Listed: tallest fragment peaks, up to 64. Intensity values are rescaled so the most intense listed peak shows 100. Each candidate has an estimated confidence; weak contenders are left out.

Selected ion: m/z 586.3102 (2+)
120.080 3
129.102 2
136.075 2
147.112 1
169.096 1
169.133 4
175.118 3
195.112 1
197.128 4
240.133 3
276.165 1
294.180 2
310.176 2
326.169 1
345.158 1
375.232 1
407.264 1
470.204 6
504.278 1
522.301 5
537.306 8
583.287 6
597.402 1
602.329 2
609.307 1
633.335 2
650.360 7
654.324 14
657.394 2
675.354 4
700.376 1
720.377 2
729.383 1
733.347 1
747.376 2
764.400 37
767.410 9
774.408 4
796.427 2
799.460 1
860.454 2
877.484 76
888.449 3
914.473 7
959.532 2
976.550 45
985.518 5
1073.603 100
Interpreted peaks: 147.112 y1+ +K | 310.176 y2+ +Y | 470.204 y3+ +C[Carbamidomethyl] | 583.287 y4+ +L | 654.324 y5+ +A | 767.410 y6+ +I | 914.473 y7+ +F | 985.518 y8+ +A | 129.102 y1-H2O+ | 169.096 b2-H2O+ | 240.133 b3-H2O+ | 120.080 imm F | 136.075 imm Y
Peptide: VSAFIALC[Carbamidomethyl]YK (secure)
Chemical formula: C55H86N12O14S
Share of listed intensity explained: 15%
Bonds covered: 8 of 9
Residues whose order the peaks leave open: V1-S2

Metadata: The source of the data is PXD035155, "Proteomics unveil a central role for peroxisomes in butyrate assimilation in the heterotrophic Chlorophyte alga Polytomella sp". The sample analysed here came from Polytomella sp. SAG 198.80. Sample conditions: strain: SAG 198.80; material: cells; medium: HAP medium with acetate (1 gC/L); time: exponential growth phase. Digested with trypsin. The instrument was Q Exactive HF.